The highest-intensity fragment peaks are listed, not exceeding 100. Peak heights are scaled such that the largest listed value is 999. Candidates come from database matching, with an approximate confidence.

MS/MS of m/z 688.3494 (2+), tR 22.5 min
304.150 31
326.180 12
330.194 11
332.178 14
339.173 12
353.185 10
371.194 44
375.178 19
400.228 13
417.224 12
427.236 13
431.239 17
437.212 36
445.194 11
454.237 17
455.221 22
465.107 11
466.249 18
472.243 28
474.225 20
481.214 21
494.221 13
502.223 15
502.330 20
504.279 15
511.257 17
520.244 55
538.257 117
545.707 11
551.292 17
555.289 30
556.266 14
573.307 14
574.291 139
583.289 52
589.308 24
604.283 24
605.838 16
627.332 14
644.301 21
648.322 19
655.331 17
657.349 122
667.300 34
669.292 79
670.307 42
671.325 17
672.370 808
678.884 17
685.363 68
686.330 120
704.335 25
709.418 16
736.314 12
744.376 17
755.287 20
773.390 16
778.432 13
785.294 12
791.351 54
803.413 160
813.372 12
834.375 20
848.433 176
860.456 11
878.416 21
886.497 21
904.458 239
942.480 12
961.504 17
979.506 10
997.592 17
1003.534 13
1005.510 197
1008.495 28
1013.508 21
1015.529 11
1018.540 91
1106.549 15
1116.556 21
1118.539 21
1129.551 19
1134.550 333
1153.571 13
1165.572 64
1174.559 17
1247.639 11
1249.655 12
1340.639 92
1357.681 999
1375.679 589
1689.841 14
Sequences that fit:
1. QLETTMPASLER (99%)
Mods: none | Chemical formula: C57H98N16O21S | Calculated mass: 1374.6813 Da | Share of listed intensity explained: 33% | Backbone bonds with an ion: 7 of 11 | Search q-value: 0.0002
Assigned peaks: {"y4": 504.279, "y6 +PA": 672.370, "y7 +M": 803.413, "y8 +T": 904.458, "y9 +T": 1005.510, "y10 +E": 1134.550, "y11 +L": 1247.639, "b3 +QLE": 371.194, "b4 +T": 472.243, "b6 +TM": 704.335, "b3-H2O": 353.185, "b4-H2O": 454.237, "b4-NH3": 455.221, "b5-NH3": 556.266}

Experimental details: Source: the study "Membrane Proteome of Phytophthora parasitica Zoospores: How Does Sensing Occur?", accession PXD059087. Organism: Phytophthora nicotianae. Sample details: material: zoospore flagella membrane fraction; time: zoospore stage; medium: V8 liquid medium, then 2% water agar for 7 days, zoospores released in water; extract: membrane-enriched (Mem-PER), SDS-PAGE gel band in-gel tryptic digest. Proteins were cut into peptides with trypsin. The mass spectrometer was timsTOF Pro.